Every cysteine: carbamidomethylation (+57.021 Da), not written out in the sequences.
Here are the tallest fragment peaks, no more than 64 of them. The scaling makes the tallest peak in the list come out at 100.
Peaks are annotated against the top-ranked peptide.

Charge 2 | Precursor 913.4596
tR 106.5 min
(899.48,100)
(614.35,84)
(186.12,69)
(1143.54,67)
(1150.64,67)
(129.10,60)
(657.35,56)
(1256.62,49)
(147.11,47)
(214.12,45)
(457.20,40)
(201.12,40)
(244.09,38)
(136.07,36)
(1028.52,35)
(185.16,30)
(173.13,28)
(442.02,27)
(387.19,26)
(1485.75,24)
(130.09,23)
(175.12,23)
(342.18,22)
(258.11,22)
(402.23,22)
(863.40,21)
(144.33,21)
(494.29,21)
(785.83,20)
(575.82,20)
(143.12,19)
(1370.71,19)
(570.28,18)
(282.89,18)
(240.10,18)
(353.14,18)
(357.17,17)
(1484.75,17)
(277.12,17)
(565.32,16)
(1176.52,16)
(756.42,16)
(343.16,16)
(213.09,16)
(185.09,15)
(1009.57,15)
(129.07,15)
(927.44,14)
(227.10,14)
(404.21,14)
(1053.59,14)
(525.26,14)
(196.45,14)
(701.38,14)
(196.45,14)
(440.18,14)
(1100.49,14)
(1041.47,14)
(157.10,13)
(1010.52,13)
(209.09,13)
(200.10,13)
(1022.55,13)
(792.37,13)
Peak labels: 129.10 y1-18 | 130.09 y1-17 | 147.11 y1 | 157.10 internal-SP-28 | 185.09 internal-SP | 186.12 a2 | 209.09 internal-EP-18 | 214.12 b2 | 227.10 internal-EP | 240.10 internal-QE-18 | 244.09 internal-QD | 258.11 internal-QE | 342.18 b3 | 343.16 internal-VQD | 357.17 internal-QDL | 387.19 y3-17 | 404.21 y3 | 440.18 b4-17 | 457.20 b4 | 570.28 b5 | 614.35 y5 | 701.38 y6 | 899.48 y8 | 927.44 b8 | 1010.52 y9-18 | 1028.52 y9 | 1143.54 y10 | 1256.62 y11 | 1484.75 y13 | 1485.75 y13 M+1
Proposed peptide: NVQDLLDEPTSPLQEK
Match confidence: secure
Monoisotopic mass: 1824.9105 Da
Matched intensity: 57%
Bonds covered: 11 of 15
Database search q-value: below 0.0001
Species: Sparus aurata
Observed mass: 1824.905 Da
Order not fixed by the main ion series: N1-V2, P9-T10, P12-L13, Q14-E15

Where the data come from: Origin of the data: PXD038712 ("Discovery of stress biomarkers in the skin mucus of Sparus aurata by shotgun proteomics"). This one is from Sparus aurata. Experimental condition: material: skin mucus; treatment: repeated net-handling. The protease used was trypsin. Instrument | Q Exactive.